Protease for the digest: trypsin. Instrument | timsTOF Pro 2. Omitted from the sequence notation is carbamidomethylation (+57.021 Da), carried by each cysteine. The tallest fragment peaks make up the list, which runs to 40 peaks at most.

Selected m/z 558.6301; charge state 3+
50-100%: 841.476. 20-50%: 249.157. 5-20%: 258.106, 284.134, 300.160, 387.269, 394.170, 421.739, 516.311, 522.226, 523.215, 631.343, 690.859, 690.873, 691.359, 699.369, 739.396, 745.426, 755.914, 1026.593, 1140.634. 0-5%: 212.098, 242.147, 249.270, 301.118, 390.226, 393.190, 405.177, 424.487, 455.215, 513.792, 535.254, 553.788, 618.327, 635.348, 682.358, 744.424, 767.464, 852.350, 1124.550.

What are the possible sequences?
YLQENGKPLDEVLR
Match confidence: 0.99

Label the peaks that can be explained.
242.147 (internal LQ) | 249.157 (a(2)) | 258.106 (internal QE) | 387.269 (y(3)) | 455.215 (internal PLDE) | 513.792 (y(9)²⁺) | 516.311 (y(4)) | 631.343 (y(5)) | 635.348 (y(11)²⁺) | 690.859 (y(12)-NH3²⁺) | 691.359 (y(12)-NH3²⁺ isotope) | 699.369 (y(12)²⁺) | 744.424 (y(6)) | 755.914 (y(13)²⁺) | 841.476 (y(7)) | 1026.593 (y(9)) | 1140.634 (y(10))